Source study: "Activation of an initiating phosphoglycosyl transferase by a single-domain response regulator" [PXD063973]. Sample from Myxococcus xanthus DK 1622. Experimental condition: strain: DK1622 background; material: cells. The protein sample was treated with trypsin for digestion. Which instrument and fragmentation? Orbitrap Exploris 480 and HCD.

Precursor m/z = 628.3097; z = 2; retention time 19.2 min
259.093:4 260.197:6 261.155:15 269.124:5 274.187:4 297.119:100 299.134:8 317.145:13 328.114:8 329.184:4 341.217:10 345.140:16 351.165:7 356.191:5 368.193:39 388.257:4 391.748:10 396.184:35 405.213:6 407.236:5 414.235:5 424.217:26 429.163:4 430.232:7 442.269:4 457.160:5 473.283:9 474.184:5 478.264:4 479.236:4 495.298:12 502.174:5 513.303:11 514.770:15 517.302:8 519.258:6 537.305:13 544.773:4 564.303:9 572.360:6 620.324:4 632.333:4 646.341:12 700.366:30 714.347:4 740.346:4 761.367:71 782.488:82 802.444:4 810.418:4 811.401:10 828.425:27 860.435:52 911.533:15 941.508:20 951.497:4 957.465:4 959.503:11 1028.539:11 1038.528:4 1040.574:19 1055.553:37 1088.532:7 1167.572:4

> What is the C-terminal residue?
Lysine, symbol K.

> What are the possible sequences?
1. (-17.03)-QGQVVDEEQLK - very strong, 99%

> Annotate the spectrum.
{"260.197": "y2", "269.124": "a3", "297.119": "b3", "368.193": "a4", "388.257": "y3", "396.184": "b4", "502.174": "int(DEEQ)", "517.302": "y4", "646.341": "y5", "761.367": "y6", "860.435": "y7", "959.503": "y8"}

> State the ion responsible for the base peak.
That peak, m/z 297.119, is b3: the first 3 residues (QGQ), charge 1+.